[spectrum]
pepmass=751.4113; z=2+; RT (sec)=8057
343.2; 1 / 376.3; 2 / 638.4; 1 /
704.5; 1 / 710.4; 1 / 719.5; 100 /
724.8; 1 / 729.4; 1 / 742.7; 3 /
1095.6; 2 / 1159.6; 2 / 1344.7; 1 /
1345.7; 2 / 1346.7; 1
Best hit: (+229.16)-LTMEFM(+15.99)QK(+229.16)
Assignment confidence: 85%
Next best: (+229.16)-LTM(+15.99)EFMQK(+229.16) 5%
Same sequence; the site is what is uncertain.
Calculated monoisotopic mass: 1500.8086 Da
Precursor error: -0.4 ppm
Explained intensity: 5%
Cleavages seen: 2 of 7
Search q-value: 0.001
Peak assignments under the best match: 376.3 y1 | 343.2 b1 | 742.7 parent-H2O++

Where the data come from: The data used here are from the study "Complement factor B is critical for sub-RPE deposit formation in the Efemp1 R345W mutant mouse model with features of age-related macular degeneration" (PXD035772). The sample material stems from Mus musculus. For digestion, trypsin was used. Acquisition details: instrument Orbitrap Fusion Lumos, fragmentation CID. Fragments were measured at unit resolution, so match them within 0.5 m/z.